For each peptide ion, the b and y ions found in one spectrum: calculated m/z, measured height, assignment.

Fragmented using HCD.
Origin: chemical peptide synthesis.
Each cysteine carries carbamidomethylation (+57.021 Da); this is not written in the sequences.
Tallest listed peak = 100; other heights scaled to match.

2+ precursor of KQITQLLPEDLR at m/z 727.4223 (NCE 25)
288.203  100.0 "y2"
629.325  75.0 "y5"
742.409  25.0 "y6"
825.519  50.0 "b7"
1084.600  25.0 "y9"
1166.642  50.0 "b10"

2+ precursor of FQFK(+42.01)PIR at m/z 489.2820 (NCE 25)
175.119  4.0 "y1"
276.134  46.0 "b2"
351.719  8.0 "y5^2"
385.256  25.0 "y3"
415.748  8.0 "y6^2"
423.203  4.0 "b3"
555.361  17.0 "y4"
593.308  5.0 "b4"
702.430  100.0 "y5"
803.445  1.0 "b6"
830.488  4.0 "y6"

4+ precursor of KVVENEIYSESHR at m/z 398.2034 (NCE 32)
156.593  3.0 "y2^2"
175.119  28.0 "y1"
200.109  4.0 "y3^2"
228.171  6.0 "b2"
264.630  2.0 "y4^2"
308.146  18.0 "y5^2"
312.178  9.0 "y2"
327.239  16.0 "b3"
389.678  30.0 "y6^2"
399.210  40.0 "y3"
446.220  1.0 "y7^2"
456.282  10.0 "b4"
528.253  40.0 "y4"
570.325  5.0 "b5"
615.284  100.0 "y5"
699.367  17.0 "b6"
778.348  19.0 "y6"
891.432  1.0 "y7"

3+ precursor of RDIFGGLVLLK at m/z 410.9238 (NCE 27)
147.113  13.0 "y1"
236.678  3.0 "y4^2"
260.197  18.0 "y2"
266.648  3.0 "b4^2"
272.135  27.0 "b2"
293.220  3.0 "y5^2"
295.158  5.0 "b5^2"
323.669  2.0 "b6^2"
373.281  28.0 "y3"
385.219  100.0 "b3"
423.776  2.0 "y8^2"
472.349  40.0 "y4"
532.288  17.0 "b4"
585.433  7.0 "y5"
589.309  11.0 "b5"
642.455  14.0 "y6"
646.331  41.0 "b6"
699.476  48.0 "y7"
759.415  16.0 "b7"
846.545  2.0 "y8"
858.483  3.0 "b8"

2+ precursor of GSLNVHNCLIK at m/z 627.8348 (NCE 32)
145.061  4.0 "b2"
147.113  42.0 "y1"
258.145  5.0 "b3"
260.197  20.0 "y2"
361.683  1.0 "b7^2"
372.188  20.0 "b4"
373.281  4.0 "y3"
392.710  14.0 "y6^2"
441.698  5.0 "b8^2"
442.245  8.0 "y7^2"
471.256  9.0 "b5"
498.240  4.0 "b9^2"
499.266  24.0 "y8^2"
533.312  15.0 "y4"
555.808  22.0 "y9^2"
599.324  10.0 "y10^2"
608.315  12.0 "b6"
647.354  43.0 "y5"
722.358  8.0 "b7"
784.413  100.0 "y6"
882.389  21.0 "b8"
883.482  34.0 "y7"
995.473  31.0 "b9"
997.525  39.0 "y8"
1108.557  16.0 "b10"
1110.609  5.0 "y9"

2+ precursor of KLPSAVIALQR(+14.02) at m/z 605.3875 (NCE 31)
189.135  5.0 "y1"
242.186  12.0 "b2"
317.193  3.0 "y2"
430.277  4.0 "y3"
484.798  71.0 "y9^2"
501.314  17.0 "y4"
541.340  8.0 "y10^2"
596.377  2.0 "b6"
614.398  28.0 "y5"
713.467  15.0 "y6"
784.504  18.0 "y7"
871.536  20.0 "y8"
968.589  100.0 "y9"
1081.673  9.0 "y10"

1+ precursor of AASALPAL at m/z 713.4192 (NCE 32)
143.081  3.0 "b2"
203.139  5.0 "y2"
230.114  11.0 "b3"
300.192  100.0 "y3"
301.151  31.0 "b4"
413.276  8.0 "y4"
414.235  14.0 "b5"
511.287  2.0 "b6"

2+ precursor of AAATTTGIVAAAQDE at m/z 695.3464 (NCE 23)
143.081  8.0 "b2"
148.060  24.0 "y1"
214.119  9.0 "b3"
263.087  79.0 "y2"
315.166  10.0 "b4"
391.146  46.0 "y3"
416.214  5.0 "b5"
462.183  46.0 "y4"
517.262  6.0 "b6"
533.220  36.0 "y5"
574.283  13.0 "b7"
604.257  60.0 "y6"
687.367  49.0 "b8"
703.326  100.0 "y7"
786.436  36.0 "b9"
816.410  4.0 "y8"
857.473  28.0 "b10"
873.431  7.0 "y9"
928.510  27.0 "b11"
974.479  7.0 "y10"
999.547  14.0 "b12"
1075.527  4.0 "y11"
1127.605  9.0 "b13"
1176.574  3.0 "y12"
1242.632  4.0 "b14"

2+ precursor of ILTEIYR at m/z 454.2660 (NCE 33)
175.119  21.0 "y1"
227.175  10.0 "b2"
338.182  6.0 "y2"
451.266  17.0 "y3"
580.309  15.0 "y4"
681.357  100.0 "y5"
794.441  29.0 "y6"

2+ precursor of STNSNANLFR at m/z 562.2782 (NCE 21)
175.119  23.0 "y1"
189.087  59.0 "b2"
303.130  11.0 "b3"
322.187  48.0 "y2"
390.162  24.0 "b4"
411.217  3.0 "y7^2"
435.271  22.0 "y3"
468.238  100.0 "y8^2"
504.205  13.0 "b5"
518.762  20.0 "y9^2"
549.314  54.0 "y4"
575.242  13.0 "b6"
620.352  59.0 "y5"
689.285  4.0 "b7"
734.394  57.0 "y6"
802.369  11.0 "b8"
821.426  66.0 "y7"
935.469  95.0 "y8"
949.437  6.0 "b9"

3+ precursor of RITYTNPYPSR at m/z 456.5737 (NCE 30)
175.119  13.0 "y1"
180.106  4.0 "y3^2"
262.151  3.0 "y2"
270.192  2.0 "b2"
310.164  18.0 "y5^2"
359.204  100.0 "y3"
371.240  16.0 "b3"
522.267  23.0 "y4"
534.303  23.0 "b4"
619.320  55.0 "y5"
635.351  16.0 "b5"
733.363  5.0 "y6"
749.394  71.0 "b6"

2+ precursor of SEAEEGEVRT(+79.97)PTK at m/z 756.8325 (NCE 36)
147.113  15.0 "y1"
217.082  100.0 "b2"
288.119  51.0 "b3"
345.213  20.0 "y3"
417.162  14.0 "b4"
613.277  7.0 "y10^2"
648.795  8.0 "y11^2"

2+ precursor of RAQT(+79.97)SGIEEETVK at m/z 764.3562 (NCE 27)
147.113  55.0 "y1"
228.146  14.0 "b2"
246.181  21.0 "y2"
347.229  31.0 "y3"
356.204  15.0 "b3"
591.245  16.0 "b10^2"
605.314  27.0 "y5"
641.769  17.0 "b11^2"
734.357  26.0 "y6"
794.356  38.0 "b7"
904.462  30.0 "y8"
923.398  35.0 "b8"
991.494  100.0 "y9"
1052.441  30.0 "b9"
1282.531  27.0 "b11"
1381.599  18.0 "b12"